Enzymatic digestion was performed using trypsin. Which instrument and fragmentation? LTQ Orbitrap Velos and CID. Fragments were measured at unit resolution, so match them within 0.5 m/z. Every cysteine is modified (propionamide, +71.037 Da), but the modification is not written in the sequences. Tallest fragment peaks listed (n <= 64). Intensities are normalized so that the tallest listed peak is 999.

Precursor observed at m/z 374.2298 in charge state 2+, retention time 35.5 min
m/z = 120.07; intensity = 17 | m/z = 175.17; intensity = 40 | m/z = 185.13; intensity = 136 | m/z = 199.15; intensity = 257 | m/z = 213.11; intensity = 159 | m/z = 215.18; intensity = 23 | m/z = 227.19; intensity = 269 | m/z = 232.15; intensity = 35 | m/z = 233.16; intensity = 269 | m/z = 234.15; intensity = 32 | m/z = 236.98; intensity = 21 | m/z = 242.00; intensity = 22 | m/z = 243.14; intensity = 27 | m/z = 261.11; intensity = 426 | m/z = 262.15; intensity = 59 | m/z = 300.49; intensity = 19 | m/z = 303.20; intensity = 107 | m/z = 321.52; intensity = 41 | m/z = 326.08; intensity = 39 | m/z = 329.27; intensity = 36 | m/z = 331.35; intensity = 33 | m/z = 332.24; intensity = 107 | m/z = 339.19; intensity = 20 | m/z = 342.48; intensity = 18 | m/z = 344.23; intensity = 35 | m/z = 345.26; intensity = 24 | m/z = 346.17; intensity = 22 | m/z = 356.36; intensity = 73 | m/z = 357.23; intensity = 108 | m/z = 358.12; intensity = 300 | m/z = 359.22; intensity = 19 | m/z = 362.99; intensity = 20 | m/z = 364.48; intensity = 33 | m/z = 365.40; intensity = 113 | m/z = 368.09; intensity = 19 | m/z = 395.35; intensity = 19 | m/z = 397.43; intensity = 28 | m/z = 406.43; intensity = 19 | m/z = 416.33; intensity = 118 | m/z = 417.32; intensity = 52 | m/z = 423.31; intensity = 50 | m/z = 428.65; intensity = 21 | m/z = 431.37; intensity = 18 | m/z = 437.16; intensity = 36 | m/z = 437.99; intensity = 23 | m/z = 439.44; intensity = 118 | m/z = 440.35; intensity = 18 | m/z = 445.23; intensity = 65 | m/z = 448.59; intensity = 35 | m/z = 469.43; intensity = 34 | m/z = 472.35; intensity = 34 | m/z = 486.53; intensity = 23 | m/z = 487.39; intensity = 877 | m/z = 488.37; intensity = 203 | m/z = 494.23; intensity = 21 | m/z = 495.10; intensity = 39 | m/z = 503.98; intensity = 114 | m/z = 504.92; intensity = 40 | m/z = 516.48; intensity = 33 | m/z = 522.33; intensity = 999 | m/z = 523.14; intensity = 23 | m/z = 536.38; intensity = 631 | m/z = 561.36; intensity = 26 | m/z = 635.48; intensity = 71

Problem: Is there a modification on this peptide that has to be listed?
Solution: No.

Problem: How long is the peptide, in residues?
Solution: The peptide has 7 residues.

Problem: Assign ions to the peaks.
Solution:
m/z 175.17: y1
m/z 215.18: y2-NH3
m/z 232.15: y2
m/z 233.16: a2
m/z 243.14: b2-H2O
m/z 261.11: b2
m/z 303.20: y3
m/z 332.24: b3
m/z 365.40: prec-H2O 2+
m/z 416.33: y4
m/z 445.23: b4
m/z 487.39: y5
m/z 488.37: y5 13C
m/z 516.48: b5

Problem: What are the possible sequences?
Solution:
1) FLALAGR	0.99

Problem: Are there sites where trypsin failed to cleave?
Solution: It has none.

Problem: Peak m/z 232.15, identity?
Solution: The ion y2 accounts for m/z 232.15: the last 2 residues (GR), charge 1+.

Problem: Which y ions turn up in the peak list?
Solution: y1, y2, y3, y4 and y5.